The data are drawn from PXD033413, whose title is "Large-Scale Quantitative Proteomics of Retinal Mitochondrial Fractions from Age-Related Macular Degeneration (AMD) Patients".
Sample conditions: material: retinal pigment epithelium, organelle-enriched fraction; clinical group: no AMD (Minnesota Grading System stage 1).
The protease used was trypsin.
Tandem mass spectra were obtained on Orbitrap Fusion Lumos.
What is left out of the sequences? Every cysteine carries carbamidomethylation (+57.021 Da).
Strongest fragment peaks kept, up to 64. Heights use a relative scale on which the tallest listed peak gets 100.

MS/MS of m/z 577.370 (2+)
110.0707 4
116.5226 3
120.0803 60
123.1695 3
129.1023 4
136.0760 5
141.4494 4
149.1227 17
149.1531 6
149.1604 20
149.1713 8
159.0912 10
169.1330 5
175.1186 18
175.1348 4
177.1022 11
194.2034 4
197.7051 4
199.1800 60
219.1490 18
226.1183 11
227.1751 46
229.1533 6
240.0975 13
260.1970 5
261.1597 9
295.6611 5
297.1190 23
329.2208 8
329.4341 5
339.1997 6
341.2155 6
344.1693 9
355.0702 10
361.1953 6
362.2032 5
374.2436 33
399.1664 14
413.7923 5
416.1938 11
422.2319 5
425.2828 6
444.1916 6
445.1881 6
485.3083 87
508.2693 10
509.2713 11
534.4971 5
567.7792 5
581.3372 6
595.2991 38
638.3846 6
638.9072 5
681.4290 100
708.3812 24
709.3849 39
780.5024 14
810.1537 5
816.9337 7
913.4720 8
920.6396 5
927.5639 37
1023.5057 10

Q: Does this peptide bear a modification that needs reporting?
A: None.

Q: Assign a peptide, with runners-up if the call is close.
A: IIFVPVPQLK
Confidence in the match: near certain, 99%
Also possible: -

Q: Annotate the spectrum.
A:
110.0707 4 unknown
116.5226 3 unknown
120.0803 60 imm. F
123.1695 3 unknown
129.1023 4 y1-H2O
136.0760 5 unknown
141.4494 4 unknown
149.1227 17 unknown
149.1531 6 unknown
149.1604 20 unknown
149.1713 8 unknown
159.0912 10 unknown
169.1330 5 unknown
175.1186 18 unknown
175.1348 4 unknown
177.1022 11 unknown
194.2034 4 unknown
197.7051 4 unknown
199.1800 60 a2
219.1490 18 unknown
226.1183 11 internal PQ
227.1751 46 b2
229.1533 6 unknown
240.0975 13 unknown
260.1970 5 y2
261.1597 9 internal IF
295.6611 5 unknown
297.1190 23 unknown
329.2208 8 unknown
329.4341 5 unknown
339.1997 6 internal PQL
341.2155 6 y6++
344.1693 9 unknown
355.0702 10 unknown
361.1953 6 unknown
362.2032 5 unknown
374.2436 33 b3
399.1664 14 unknown
413.7923 5 unknown
416.1938 11 unknown
422.2319 5 unknown
425.2828 6 unknown
444.1916 6 unknown
445.1881 6 unknown
485.3083 87 y4
508.2693 10 unknown
509.2713 11 unknown
534.4971 5 unknown
567.7792 5 unknown
581.3372 6 unknown
595.2991 38 unknown
638.3846 6 unknown
638.9072 5 unknown
681.4290 100 y6
708.3812 24 unknown
709.3849 39 unknown
780.5024 14 y7
810.1537 5 unknown
816.9337 7 unknown
913.4720 8 unknown
920.6396 5 unknown
927.5639 37 y8
1023.5057 10 unknown